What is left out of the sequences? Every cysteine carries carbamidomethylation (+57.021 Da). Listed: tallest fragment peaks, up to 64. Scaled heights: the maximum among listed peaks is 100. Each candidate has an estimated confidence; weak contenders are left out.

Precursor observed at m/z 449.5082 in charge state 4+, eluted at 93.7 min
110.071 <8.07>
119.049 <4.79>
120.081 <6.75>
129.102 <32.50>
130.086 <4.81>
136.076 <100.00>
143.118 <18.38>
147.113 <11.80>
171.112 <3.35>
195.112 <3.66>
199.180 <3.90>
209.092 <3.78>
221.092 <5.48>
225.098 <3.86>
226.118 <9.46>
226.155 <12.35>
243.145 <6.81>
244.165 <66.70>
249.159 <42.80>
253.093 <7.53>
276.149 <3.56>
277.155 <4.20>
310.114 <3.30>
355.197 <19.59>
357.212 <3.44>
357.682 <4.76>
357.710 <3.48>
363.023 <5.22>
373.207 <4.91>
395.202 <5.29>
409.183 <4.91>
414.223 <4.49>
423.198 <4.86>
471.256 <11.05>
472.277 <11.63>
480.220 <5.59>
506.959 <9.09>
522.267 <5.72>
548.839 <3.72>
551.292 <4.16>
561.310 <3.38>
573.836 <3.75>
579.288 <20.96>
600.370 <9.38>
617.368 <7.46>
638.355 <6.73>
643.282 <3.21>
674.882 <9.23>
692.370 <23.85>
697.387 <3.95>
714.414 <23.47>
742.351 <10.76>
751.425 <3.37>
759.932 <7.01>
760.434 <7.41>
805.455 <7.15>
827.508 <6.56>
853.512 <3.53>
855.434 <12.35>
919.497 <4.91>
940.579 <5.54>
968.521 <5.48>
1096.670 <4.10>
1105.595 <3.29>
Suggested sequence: LYGIDHGVLINKVEPK
Probability: 99%
Modified residues: none | Theoretical neutral mass: 1794.0040 Da | Share of listed intensity explained: 75% | From protein: Serine protease (NAMH_0044, B9L778) | Protein positions: 291-306 | Precursor neutral mass: 1794.004 Da | Stretches of unproven order: G3-I4, G7-V8
Matched peaks: Y immonium = 136.076; y2 = 244.165; a2 = 249.159; y1-H2O = 129.102; y6 = 714.414; y3-H2O = 355.197; int GI-CO = 143.118; y2-H2O = 226.155; b8 = 855.434; y1 = 147.113; y4 = 472.277; int NKVE = 471.256; y5 = 600.370; y12^2+ = 674.882; y14^3+ = 506.959; H immonium = 110.071; int DH = 253.093; y11^2+ = 617.368; y14^2+ M+1 = 760.434; y14^2+ = 759.932; int NK = 243.145; y8 = 940.579; int YG = 221.092; b9 = 968.521; y3 = 373.207; int DHGV = 409.183; int GIDH = 423.198; y1-NH3 = 130.086; b2 = 277.155; y10 = 1096.670; y6-NH3 = 697.387; int DH-CO = 225.098; y10^2+ = 548.839; y6^2+ = 357.710; int KVE = 357.212; y15^3+ = 561.310; y14-NH3^2+ = 751.425; int GI = 171.112; int DHG = 310.114

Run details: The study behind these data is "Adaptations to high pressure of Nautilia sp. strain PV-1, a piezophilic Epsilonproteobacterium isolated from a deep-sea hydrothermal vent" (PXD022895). Source species: Nautilia sp. PV-1. Sample details: strain: PV-1; material: cells; genome: NZ_CP026530. Proteins were subjected to digestion with trypsin. Instrument used: Q Exactive HF.